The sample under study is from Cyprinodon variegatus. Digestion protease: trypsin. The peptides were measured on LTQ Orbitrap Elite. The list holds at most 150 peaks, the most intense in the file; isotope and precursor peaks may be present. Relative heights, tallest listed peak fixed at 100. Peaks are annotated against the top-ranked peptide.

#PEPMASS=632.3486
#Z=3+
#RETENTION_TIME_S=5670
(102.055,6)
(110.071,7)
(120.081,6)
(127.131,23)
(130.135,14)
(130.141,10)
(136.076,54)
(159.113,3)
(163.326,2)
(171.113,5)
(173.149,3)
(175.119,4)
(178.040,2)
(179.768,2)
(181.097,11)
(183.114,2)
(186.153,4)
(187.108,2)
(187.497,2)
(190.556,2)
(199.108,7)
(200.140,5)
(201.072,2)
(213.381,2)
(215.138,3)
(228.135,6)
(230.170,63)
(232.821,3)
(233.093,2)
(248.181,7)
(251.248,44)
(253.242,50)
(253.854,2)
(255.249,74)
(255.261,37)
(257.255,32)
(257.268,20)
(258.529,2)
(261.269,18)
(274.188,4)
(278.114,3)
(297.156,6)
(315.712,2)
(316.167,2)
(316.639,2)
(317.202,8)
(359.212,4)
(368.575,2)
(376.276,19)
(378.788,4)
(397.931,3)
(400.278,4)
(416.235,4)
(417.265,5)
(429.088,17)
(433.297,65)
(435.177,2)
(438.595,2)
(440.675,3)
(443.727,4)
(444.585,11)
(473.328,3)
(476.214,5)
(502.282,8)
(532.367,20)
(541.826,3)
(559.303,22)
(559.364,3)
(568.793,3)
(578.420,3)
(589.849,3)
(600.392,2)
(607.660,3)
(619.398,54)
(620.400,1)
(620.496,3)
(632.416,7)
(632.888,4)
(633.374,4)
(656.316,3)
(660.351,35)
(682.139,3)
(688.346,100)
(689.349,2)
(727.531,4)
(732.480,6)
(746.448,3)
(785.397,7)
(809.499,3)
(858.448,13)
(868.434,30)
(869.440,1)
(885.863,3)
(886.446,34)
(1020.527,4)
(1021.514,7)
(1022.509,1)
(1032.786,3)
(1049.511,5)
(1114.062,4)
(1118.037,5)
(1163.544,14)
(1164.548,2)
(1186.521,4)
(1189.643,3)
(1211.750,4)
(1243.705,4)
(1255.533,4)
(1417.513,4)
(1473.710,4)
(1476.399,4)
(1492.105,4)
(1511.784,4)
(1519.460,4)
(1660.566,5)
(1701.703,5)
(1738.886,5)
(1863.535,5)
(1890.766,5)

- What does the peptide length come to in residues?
  The peptide is 14 residues long.

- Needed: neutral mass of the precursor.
  From (m/z − 1.00728) × 3 we get 1894.024 Da.

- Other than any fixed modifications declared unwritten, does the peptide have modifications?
  Yes, the peptide carries a TMT 6/10/11-plex tag on the N-terminus and a TMT 6/10/11-plex tag on K14.

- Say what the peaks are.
  376.276 y1+ +K[TMT6plex] | 433.297 y2+ +G | 532.367 y3+ +V | 619.398 y4+ +S | 732.480 y5+ +I | 317.202 b1+ +[TMT6plex]-S | 502.282 b3+ +QG | 559.303 b4+ +G | 688.346 b5+ +E | 785.397 b6+ +P | 886.446 b7+ +T | 1049.511 b8+ +Y | 1163.544 b9+ +N | 660.351 y10-NH3++ | 868.434 b7-H2O+ | 417.265 a2+ | 858.448 a7+ | 1021.514 a8+ | 159.113 int(SV-CO) | 171.113 int(PT-CO) | 181.097 int(PT-H2O) | 187.108 int(SV) | 199.108 int(PT) | 200.140 int(NI-CO) | 228.135 int(NI) | 278.114 int(YN) | 476.214 int(PTYN) | 102.055 Imm-E | 136.076 Imm-Y | 230.170 whole tag | 127.131 reporter ion | 130.135 reporter ion | 130.141 reporter ion | 620.400 y4+ M+1 | 689.349 b5+ M+1 | 869.440 b7-H2O+ M+1 | 1022.509 a8+ M+1 | 1164.548 b9+ M+1

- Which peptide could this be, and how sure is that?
  [TMT6plex]-SQGGEPTYNISVGK[TMT6plex] (confidence 99%)

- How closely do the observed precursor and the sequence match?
  The m/z should be 632.3473 in theory, so the error is +2.0 ppm.

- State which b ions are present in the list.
  b1, b3, b4, b5, b6, b7, b8 and b9.

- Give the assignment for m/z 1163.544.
  The peak at m/z 1163.544 is b9+: the first 9 residues (SQGGEPTYN), charge 1+.